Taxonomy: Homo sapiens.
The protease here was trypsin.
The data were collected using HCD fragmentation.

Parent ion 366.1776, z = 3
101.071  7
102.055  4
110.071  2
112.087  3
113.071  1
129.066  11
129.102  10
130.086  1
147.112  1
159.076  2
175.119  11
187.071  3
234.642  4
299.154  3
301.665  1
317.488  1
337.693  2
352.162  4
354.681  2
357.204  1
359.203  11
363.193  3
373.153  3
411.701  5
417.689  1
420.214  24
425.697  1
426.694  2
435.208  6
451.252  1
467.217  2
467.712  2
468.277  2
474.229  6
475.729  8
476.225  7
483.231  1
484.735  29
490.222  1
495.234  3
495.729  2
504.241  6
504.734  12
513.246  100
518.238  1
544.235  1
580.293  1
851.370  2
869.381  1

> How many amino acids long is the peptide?
Residues: 9.

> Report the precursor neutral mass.
1095.511 Da, which is the difference m/z − 1.00728 multiplied by 3.

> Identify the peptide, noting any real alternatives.
AGENQEHRR 0.99

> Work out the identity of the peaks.
175.119 y1+, 468.277 y3+, 234.642 y3++, 363.193 y5++, 420.214 y6++, 484.735 y7++, 513.246 y8++, 129.066 b2+, 451.252 y3-NH3+, 580.293 y4-NH3+, 354.681 y5-NH3++, 411.701 y6-NH3++, 475.729 y7-H2O++, 476.225 y7-NH3++, 504.241 y8-H2O++, 504.734 y8-NH3++, 101.071 a2+, 159.076 GE-CO internal, 187.071 GE internal, 102.055 immonium E, 110.071 immonium H, 112.087 immonium R-NH3

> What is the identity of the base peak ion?
At m/z 513.246 the ion is y8++, which denotes the last 8 residues (GENQEHRR), charge 2+.

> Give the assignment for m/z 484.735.
m/z 484.735 is assigned as y7++, that is, the last 7 residues (ENQEHRR), charge 2+.

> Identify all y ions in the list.
y1, y3, y5, y6, y7 and y8.

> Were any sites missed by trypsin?
1: after R8.